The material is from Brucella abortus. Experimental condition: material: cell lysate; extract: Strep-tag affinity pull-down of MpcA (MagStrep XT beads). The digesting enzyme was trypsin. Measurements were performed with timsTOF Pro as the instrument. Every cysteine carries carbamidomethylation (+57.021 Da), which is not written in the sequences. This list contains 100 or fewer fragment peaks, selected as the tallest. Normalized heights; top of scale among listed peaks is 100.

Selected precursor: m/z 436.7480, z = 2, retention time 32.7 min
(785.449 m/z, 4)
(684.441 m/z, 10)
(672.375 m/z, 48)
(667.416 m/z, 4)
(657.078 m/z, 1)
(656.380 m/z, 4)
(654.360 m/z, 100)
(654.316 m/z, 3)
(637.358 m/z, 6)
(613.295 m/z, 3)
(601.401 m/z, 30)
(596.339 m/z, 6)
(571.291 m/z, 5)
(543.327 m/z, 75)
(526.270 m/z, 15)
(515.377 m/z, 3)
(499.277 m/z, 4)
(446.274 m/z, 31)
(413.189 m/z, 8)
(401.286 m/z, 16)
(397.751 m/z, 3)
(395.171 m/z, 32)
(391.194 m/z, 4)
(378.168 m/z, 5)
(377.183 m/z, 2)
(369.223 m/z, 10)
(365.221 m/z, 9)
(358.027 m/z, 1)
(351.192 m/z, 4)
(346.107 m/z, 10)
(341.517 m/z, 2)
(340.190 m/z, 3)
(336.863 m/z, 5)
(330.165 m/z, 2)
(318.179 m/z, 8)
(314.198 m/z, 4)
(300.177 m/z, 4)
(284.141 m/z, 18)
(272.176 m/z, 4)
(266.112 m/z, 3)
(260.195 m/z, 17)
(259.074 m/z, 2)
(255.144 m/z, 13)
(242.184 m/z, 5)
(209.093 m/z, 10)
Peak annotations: 260.195 = y2 | 446.274 = y3 | 543.327 = y4 | 672.375 = y5 | 785.449 = y6 | 330.165 = b3 | 613.295 = b5 | 242.184 = y2-H2O | 654.360 = y5-H2O
Possible peptides:
1. SIEPWLK 99%
Modifications: none; Elemental formula: C42H65N9O11; Calculated monoisotopic mass: 871.4804 Da; Precursor error: +1.3 ppm; Intensity explained: 51%; Bonds covered: 5 of 6; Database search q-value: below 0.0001; Taxon: Brucella abortus; Precursor neutral mass: 871.481 Da; Order not shown by the fragments: L6-K7